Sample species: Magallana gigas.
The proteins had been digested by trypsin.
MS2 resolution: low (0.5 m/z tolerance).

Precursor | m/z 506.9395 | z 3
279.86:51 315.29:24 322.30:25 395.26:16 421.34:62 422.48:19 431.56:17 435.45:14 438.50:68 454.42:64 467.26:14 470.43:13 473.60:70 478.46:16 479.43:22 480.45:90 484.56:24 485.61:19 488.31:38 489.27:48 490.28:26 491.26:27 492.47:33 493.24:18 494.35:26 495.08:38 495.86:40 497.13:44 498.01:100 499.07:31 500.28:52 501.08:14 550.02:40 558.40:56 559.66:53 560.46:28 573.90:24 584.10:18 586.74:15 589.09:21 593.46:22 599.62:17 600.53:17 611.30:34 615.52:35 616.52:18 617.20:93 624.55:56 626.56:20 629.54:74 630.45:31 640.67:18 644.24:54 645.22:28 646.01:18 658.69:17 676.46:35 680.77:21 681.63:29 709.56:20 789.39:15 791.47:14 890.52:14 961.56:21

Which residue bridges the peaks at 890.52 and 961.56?
Measured gap 71.04 versus residue mass 71.04: a match to alanine (A).

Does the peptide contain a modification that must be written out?
No modifications to list.

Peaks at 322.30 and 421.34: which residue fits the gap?
Delta = 99.04; match: valine (V) (residue mass 99.07).

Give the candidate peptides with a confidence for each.
1. TGLEKDFVAHVFR | high

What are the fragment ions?
m/z 315.29: y5++
m/z 322.30: y2
m/z 421.34: y3
m/z 422.48: y3 M+1
m/z 438.50: y7++
m/z 454.42: y11+++
m/z 473.60: y12+++
m/z 495.86: y8++
m/z 550.02: b10++
m/z 558.40: y4
m/z 599.62: b11++
m/z 624.55: y10++
m/z 629.54: y5
m/z 630.45: y5 M+1
m/z 644.24: b6
m/z 645.22: b6 M+1
m/z 709.56: y12++
m/z 791.47: b7
m/z 890.52: b8
m/z 961.56: b9

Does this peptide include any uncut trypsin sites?
Missed cleavages: 1; C-terminal to K5.